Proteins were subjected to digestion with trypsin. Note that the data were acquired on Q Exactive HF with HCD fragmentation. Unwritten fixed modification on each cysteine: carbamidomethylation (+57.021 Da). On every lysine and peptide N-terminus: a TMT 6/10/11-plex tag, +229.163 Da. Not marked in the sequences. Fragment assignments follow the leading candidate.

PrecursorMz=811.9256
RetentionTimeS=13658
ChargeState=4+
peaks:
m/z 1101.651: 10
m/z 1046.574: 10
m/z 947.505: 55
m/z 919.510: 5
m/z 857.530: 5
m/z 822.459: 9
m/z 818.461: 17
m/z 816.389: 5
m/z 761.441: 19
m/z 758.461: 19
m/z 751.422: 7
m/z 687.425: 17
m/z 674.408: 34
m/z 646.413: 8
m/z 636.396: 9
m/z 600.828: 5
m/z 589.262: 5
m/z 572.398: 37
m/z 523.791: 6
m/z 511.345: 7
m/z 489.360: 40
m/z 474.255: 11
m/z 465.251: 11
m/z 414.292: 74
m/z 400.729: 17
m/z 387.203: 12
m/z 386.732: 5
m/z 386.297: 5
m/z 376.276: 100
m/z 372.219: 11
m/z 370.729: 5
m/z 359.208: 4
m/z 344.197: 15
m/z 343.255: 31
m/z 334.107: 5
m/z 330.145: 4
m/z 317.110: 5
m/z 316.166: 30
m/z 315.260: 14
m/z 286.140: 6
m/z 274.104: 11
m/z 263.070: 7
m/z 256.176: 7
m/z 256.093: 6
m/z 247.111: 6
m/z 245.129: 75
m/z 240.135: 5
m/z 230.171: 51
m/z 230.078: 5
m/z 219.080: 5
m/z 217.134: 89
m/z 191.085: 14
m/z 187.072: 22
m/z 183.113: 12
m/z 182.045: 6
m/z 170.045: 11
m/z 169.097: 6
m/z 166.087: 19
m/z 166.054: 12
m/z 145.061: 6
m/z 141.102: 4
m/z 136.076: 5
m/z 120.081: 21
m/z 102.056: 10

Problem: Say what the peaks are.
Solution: 376.276 is y1, 489.360 is y2, 636.396 is y3, 751.422 is y4, 822.459 is y5, 343.255 is b1, 414.292 is b2, 511.345 is b3, 674.408 is b4, 761.441 is b5, 818.461 is b6, 947.505 is b7, 1046.574 is b8, 572.398 is y3-CH4SO, 687.425 is y4-CH4SO, 758.461 is y5-CH4SO, 857.530 is y6-CH4SO, 1101.651 is y8-CH4SO, 315.260 is a1, 386.297 is a2, 646.413 is a4, 919.510 is a7, 141.102 is int AP-CO, 145.061 is int SG, 169.097 is int AP, 187.072 is int GE, 191.085 is int M[Oxidation]A-CO, 217.134 is int PF-CO, 219.080 is int M[Oxidation]A, 230.078 is int DN, 245.129 is int PF, 247.111 is int VM[Oxidation], 256.093 is int SGE-H2O, 263.070 is int DM[Oxidation], 274.104 is int SGE, 286.140 is int GEV, 316.166 is int APF, 317.110 is int SDN, 334.107 is int ADM[Oxidation], 344.197 is int PFV, 387.203 is int APFA, 589.262 is int PFAASD, 102.056 is E immonium, 120.081 is F immonium, 136.076 is Y immonium, 230.171 is tag ion

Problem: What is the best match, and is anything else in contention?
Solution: IAPYSGEVM[Oxidation]APFAASDNLPFVADM[Oxidation]LK, 0.99

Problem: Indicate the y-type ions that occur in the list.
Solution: y1, y2, y3, y4 and y5.